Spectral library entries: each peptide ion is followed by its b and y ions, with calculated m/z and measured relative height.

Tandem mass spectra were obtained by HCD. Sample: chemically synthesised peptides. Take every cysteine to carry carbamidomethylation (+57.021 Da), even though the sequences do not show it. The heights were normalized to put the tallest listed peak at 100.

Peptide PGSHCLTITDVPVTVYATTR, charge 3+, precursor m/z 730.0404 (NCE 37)
- 1007.552 = 100 (y9)
- 811.431 = 71 (y7)
- 175.119 = 44 (y1)
- 910.499 = 39 (y8)
- 611.315 = 38 (y5)
- 753.335 = 27 (b7)
- 541.750 = 27 (b10^2)
- 377.171 = 27 (b7^2)
- 1082.494 = 24 (b10)
- 448.251 = 21 (y4)
- 652.287 = 19 (b6)
- 539.203 = 18 (b5)
- 155.081 = 16 (b2)
- 379.172 = 12 (b4)
- 866.419 = 12 (b8)
- 484.237 = 12 (b9^2)
- 1181.562 = 10 (b11)
- 967.467 = 10 (b9)
- 433.713 = 9 (b8^2)
- 270.105 = 9 (b5^2)
- 1106.620 = 7 (y10)

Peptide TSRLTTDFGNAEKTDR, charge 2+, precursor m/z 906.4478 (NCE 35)
- 175.119 = 100 (y1)
- 1037.501 = 92 (y9)
- 775.394 = 85 (b7)
- 519.289 = 24 (y4)
- 345.188 = 23 (b3)
- 1637.777 = 22 (b15)
- 1293.607 = 19 (b12)
- 1354.623 = 15 (y12)
- 1253.576 = 15 (y11)
- 1467.707 = 15 (y13)
- 890.433 = 14 (y8)
- 1152.528 = 13 (y10)
- 855.924 = 12 (y15^2)
- 189.087 = 10 (b2)
- 979.484 = 9 (b9)
- 391.194 = 9 (y3)
- 290.146 = 8 (y2)
- 833.411 = 8 (y7)
- 1093.527 = 6 (b10)
- 812.408 = 6 (y14^2)
- 559.320 = 6 (b5)
- 761.878 = 5 (b14^2)
- 1421.702 = 5 (b13)
- 1164.564 = 5 (b11)

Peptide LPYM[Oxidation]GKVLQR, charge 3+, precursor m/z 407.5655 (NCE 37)
- 175.119 = 100 (y1)
- 700.446 = 51 (y6)
- 416.262 = 51 (y3)
- 515.330 = 50 (y4)
- 303.178 = 22 (y2)
- 643.425 = 10 (y5)
- 424.245 = 7 (y7^2)
- 350.727 = 6 (y6^2)
- 211.144 = 4 (b2)
- 847.482 = 4 (y7)
- 322.216 = 3 (y5^2)
- 505.776 = 2 (y8^2)

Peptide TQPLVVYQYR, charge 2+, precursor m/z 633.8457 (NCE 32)
- 1037.578 = 100 (y8)
- 827.441 = 38 (y6)
- 230.114 = 31 (b2)
- 728.373 = 29 (y5)
- 629.304 = 16 (y4)
- 519.293 = 14 (y8^2)
- 940.525 = 12 (y7)
- 175.119 = 3 (y1)
- 466.241 = 3 (y3)
- 338.182 = 2 (y2)
- 440.250 = 1 (b4)
- 327.166 = 1 (b3)
- 539.319 = 1 (b5)

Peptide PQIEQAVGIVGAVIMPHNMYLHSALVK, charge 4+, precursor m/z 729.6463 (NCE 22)
- 940.997 = 100 (y17^2)
- 823.431 = 44 (b8)
- 827.434 = 38 (y14^2)
- 936.515 = 36 (b9)
- 660.690 = 32 (y18^3)
- 705.372 = 31 (y12^2)
- 876.968 = 26 (y15^2)
- 990.531 = 26 (y18^2)
- 770.892 = 23 (y13^2)
- 912.487 = 22 (y16^2)
- 667.341 = 21 (b6)
- 766.409 = 16 (b7)
- 1075.584 = 12 (y20^2)
- 627.667 = 8 (y17^3)
- 717.392 = 7 (y20^3)
- 829.428 = 5 (b23^3)
- 698.385 = 5 (y19^3)
- 608.660 = 4 (y16^3)
- 584.981 = 4 (y15^3)
- 596.304 = 4 (b5)
- 1092.605 = 4 (b11)
- 897.489 = 3 (y25^3)
- 1047.074 = 3 (y19^2)
- 468.245 = 3 (b4)
- 226.119 = 3 (b2)
- 1409.736 = 3 (y12)
- 1409.759 = 3 (y26^2)
- 551.958 = 3 (y14^3)
- 339.203 = 3 (b3)

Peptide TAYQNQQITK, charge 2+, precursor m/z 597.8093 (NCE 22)
- 511.767 = 100 (y8^2)
- 731.405 = 30 (y6)
- 859.463 = 25 (y7)
- 248.160 = 23 (y2)
- 1022.527 = 23 (y8)
- 173.092 = 20 (b2)
- 336.155 = 13 (b3)
- 147.113 = 11 (y1)
- 464.214 = 7 (b4)
- 489.303 = 7 (y4)
- 578.257 = 6 (b5)
- 430.235 = 6 (y7^2)
- 547.285 = 5 (y9^2)